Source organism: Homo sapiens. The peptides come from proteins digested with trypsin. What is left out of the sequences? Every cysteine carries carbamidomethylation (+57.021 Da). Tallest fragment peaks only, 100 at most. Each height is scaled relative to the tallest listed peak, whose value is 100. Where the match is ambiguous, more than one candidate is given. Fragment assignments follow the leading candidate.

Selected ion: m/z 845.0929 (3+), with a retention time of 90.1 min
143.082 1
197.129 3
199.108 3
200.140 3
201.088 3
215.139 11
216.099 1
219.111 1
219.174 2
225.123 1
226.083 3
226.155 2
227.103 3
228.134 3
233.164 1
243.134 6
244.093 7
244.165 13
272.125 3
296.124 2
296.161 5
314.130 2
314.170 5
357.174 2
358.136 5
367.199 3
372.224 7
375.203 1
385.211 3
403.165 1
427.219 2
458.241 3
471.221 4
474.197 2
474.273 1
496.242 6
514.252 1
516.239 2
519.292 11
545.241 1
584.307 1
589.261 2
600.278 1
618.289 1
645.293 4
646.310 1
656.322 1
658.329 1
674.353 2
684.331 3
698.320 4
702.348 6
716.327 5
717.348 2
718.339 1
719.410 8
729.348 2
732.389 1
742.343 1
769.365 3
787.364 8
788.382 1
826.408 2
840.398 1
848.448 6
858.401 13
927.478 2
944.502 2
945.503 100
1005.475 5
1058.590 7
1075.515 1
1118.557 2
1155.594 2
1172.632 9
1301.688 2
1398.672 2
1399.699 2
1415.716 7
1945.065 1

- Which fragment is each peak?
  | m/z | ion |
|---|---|
| 143.082 | int AA |
| 199.108 | int PE-CO |
| 200.140 | int LN-CO |
| 201.088 | int AE |
| 215.139 | a2 |
| 216.099 | int NE-CO |
| 219.111 | int AF |
| 225.123 | b2-H2O |
| 226.083 | int NE-H2O |
| 226.155 | y2-H2O |
| 227.103 | int PE |
| 228.134 | int LN |
| 243.134 | b2 |
| 244.093 | int NE |
| 244.165 | y2 |
| 272.125 | int AAE |
| 296.161 | b3-H2O |
| 314.170 | b3 |
| 357.174 | int LNE |
| 358.136 | int NEN |
| 367.199 | b4-H2O |
| 372.224 | y4 |
| 375.203 | int FLN |
| 385.211 | b4 |
| 403.165 | int AAEM |
| 427.219 | int LPES |
| 471.221 | int LNEN |
| 496.242 | b5-H2O |
| 514.252 | b5 |
| 519.292 | y5 |
| 645.293 | b6 |
| 698.320 | b7-H2O |
| 716.327 | b7 |
| 719.410 | y7 |
| 769.365 | b8-H2O |
| 787.364 | b8 |
| 840.398 | b9-H2O |
| 848.448 | y8 |
| 858.401 | b9 |
| 945.503 | y9 |
| 1005.475 | b10 |
| 1058.590 | y10 |
| 1118.557 | b11 |
| 1155.594 | y11-NH3 |
| 1172.632 | y11 |
| 1301.688 | y12 |
| 1398.672 | y13-NH3 |
| 1415.716 | y13 |

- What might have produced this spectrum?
  ELAAEMAAAFLNENLPESIFGAPK 99%